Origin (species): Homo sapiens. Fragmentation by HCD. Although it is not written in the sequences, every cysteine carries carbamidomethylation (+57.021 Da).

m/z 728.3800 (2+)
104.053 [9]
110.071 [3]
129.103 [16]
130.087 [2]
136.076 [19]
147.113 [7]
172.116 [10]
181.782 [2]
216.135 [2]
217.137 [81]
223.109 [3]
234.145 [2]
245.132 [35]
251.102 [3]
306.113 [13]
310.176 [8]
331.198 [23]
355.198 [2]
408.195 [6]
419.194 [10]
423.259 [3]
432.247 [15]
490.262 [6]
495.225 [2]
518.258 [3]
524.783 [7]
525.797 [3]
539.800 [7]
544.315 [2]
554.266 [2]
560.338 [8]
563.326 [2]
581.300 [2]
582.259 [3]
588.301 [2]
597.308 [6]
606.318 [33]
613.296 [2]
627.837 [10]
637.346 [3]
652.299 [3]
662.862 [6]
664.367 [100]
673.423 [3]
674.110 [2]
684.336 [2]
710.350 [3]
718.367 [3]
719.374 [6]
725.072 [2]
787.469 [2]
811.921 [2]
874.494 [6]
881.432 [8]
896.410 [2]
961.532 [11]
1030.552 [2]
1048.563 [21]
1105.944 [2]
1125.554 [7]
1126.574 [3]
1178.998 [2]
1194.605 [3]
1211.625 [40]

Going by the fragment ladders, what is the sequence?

The precursor ion (m/z 728.3800, charge 2+) has a neutral mass of 1454.745 Da.

y series, read from the C-terminus, starting from water plus a proton (19.018):
y1 147.113: +128.095 = K
y2 234.145: +87.032 = S
y3 331.198: +97.053 = P
y4 432.247: +101.049 = T
y5 560.338: +128.091 = K
y6 673.423: +113.085 = L/I
y7 787.469: +114.046 = N
y8 874.494: +87.025 = S
y9 961.532: +87.038 = S
y10 1048.563: +87.031 = S
y11 1211.625: +163.062 = Y
From the final y ion to the full peptide (MH+): 244.13 = a mass that would fit F + P, or L/I + M

b series from the N-terminal end, starting value H+ (1.007):
b2 245.132: +244.125 = a mass that would fit F + P, or L/I + M
b3 408.195: +163.063 = Y
b4 495.225: +87.030 = S
b5 582.259: +87.034 = S
b ion 896.410: +314.151 = a mass that would fit Q + W
b ion 1125.554: +229.144 = a mass that would fit K + T
The last b ion falls 312.19 short of MH+ minus water, which corresponds to maybe R + R

Result: <244.125>YSSSNLKTPSK, incomplete where a mass is shown. Read L as L or I.

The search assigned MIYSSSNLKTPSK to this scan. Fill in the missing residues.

- MI: calculated 244.125, observed 244.125
Whole peptide: calculated 1454.744 Da, measured 1454.745.

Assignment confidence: confident
Assignments: 104.053 M immonium | 129.103 y1-H2O | 130.087 y1-NH3 | 136.076 Y immonium | 147.113 y1 | 216.135 y2-H2O | 217.137 a2 | 223.109 int(YS-CO) | 234.145 y2 | 245.132 b2 | 251.102 int(YS) | 331.198 y3 | 408.195 b3 | 432.247 y4 | 495.225 b4 | 524.783 y10²⁺ | 554.266 a5 | 560.338 y5 | 582.259 b5 | 597.308 y11-H2O²⁺ | 606.318 y11²⁺ | 662.862 y12²⁺ | 673.423 y6 | 719.374 parent-H2O²⁺ | 787.469 y7 | 874.494 y8 | 896.410 b8 | 961.532 y9 | 1030.552 y10-H2O | 1048.563 y10 | 1125.554 b10 | 1194.605 y11-NH3 | 1211.625 y11